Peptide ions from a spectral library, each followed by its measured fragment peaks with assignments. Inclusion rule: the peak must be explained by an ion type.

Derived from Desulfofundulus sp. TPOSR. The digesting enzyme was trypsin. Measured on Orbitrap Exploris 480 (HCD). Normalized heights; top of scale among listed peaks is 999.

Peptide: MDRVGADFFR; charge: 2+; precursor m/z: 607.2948
104.053=178 "imm M"
112.087=137 "imm R-NH3"
120.081=434 "imm F"
157.109=99 "y1-H2O"
158.093=175 "y1-NH3"
175.119=626 "y1"
305.161=103 "y2-NH3"
386.150=172 "b3-NH3"
403.177=117 "b3"
469.258=640 "y3"
484.261=874 "y8^2+"
598.286=131 "p-H2O^2+"
598.784=158 "p-NH3^2+"
712.351=576 "y6"
745.331=999 "b7"
811.415=316 "y7"
892.401=323 "b8"
1011.477=206 "a9"
1039.476=150 "b9"
1065.509=102 "y9-NH3"
Estimated probability: 99%

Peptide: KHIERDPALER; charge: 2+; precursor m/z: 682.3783
110.072=22 "imm H"
175.120=189 "y1"
266.161=17 "b2"
508.289=24 "b4"
549.805=31 "y9^2+"
585.338=999 "y5"
595.318=24 "b10^2+"
609.815=78 "y10-NH3^2+"
618.329=48 "y10^2+"
673.368=55 "p-H2O^2+"
673.867=354 "p-NH3^2+"
700.364=30 "y6"
762.387=30 "b6-NH3"
779.419=865 "b6"
856.466=32 "y7"
968.488=44 "y8-NH3"
1081.568=61 "y9-NH3"
1189.641=139 "b10"
Estimated probability: 99%

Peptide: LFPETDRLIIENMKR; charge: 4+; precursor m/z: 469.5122
102.056=39 "imm E"
104.054=39 "imm M"
120.081=652 "imm F"
175.119=122 "y1"
199.109=157 "internal-PE-CO"
227.104=106 "internal-PE"
233.166=565 "a2"
261.161=118 "b2"
274.655=28 "y4^2+"
303.216=37 "y2"
330.170=21 "y5-H2O^2+"
339.173=22 "y5^2+"
385.222=18 "internal-DRL"
395.716=32 "y6^2+"
404.473=340 "y13^4+"
404.724=356 "y13^4+ isotope"
434.258=38 "y3"
463.594=53 "y11^3+"
487.263=20 "b4"
506.610=86 "y12^3+"
538.961=999 "y13^3+"
548.299=132 "y4"
586.849=70 "y9^2+"
644.363=32 "y10^2+"
660.322=29 "y5-NH3"
677.343=181 "y5"
685.885=22 "y11-H2O^2+"
686.378=38 "y11-NH3^2+"
686.878=40 "y11-NH3^2+ isotope"
694.890=497 "y11^2+"
750.405=99 "y12-H2O^2+"
750.907=100 "y12-NH3^2+"
759.412=612 "y12^2+"
790.429=136 "y6"
807.938=41 "y13^2+"
808.433=45 "y13^2+ isotope"
903.519=20 "y7"
1016.590=20 "y8"
Estimated probability: 99%

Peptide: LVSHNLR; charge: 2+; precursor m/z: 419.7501
110.072=295 "imm H"
175.119=161 "y1"
185.165=378 "a2"
213.161=101 "b2"
270.156=159 "y4^2+"
313.673=274 "y5^2+"
332.698=132 "b6^2+"
363.208=129 "y6^2+"
402.242=184 "y3"
410.740=181 "p-H2O^2+"
411.239=261 "p-NH3^2+"
539.299=179 "y4"
626.340=999 "y5"
725.410=153 "y6"
Estimated probability: 90%